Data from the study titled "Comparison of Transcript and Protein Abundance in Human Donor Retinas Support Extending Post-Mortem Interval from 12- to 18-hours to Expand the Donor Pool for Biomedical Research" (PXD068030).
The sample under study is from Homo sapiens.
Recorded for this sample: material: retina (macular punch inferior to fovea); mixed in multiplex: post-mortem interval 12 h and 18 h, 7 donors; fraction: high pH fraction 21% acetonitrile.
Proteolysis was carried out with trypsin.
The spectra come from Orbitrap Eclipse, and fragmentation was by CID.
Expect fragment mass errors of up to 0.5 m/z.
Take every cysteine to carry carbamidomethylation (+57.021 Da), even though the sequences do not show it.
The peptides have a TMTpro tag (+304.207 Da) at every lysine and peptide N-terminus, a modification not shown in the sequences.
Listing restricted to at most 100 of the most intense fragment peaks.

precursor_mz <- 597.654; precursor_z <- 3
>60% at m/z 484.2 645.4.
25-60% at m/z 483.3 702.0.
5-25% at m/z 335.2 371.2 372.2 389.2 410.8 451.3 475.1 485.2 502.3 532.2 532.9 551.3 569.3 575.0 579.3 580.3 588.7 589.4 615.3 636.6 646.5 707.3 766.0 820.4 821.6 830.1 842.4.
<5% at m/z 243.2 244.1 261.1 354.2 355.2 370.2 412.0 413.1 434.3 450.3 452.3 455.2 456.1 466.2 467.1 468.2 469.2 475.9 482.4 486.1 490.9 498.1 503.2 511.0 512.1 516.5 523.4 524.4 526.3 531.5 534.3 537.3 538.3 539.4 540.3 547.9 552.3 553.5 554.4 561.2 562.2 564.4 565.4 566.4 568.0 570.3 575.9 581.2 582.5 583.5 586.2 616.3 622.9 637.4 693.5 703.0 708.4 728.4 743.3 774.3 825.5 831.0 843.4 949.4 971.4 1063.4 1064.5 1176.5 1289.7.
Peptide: SADELENLILQQN (strong)
Modifications: only the fixed ones
Matched intensity: 56%
Cleavages seen: 9 of 12
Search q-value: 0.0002
Residues whose order the peaks leave open: S1-E4
Peak assignments: [(484.2, "y4-H2O"), (645.4, "b9(2+)"), (702.0, "b10(2+)"), (588.7, "b8(2+)"), (502.3, "y4"), (830.1, "b12(2+)"), (532.2, "b7(2+)"), (615.3, "y5"), (485.2, "y4-H2O isotope"), (475.1, "b6(2+)"), (707.3, "b4"), (389.2, "y3"), (820.4, "b5"), (842.4, "y7"), (371.2, "y3-H2O"), (261.1, "y2"), (616.3, "y5 isotope"), (1289.7, "b9"), (503.2, "y4 isotope"), (1063.4, "b7"), (1176.5, "b8"), (949.4, "b6"), (728.4, "y6"), (708.4, "b4 isotope"), (1064.5, "b7 isotope"), (843.4, "y7 isotope")]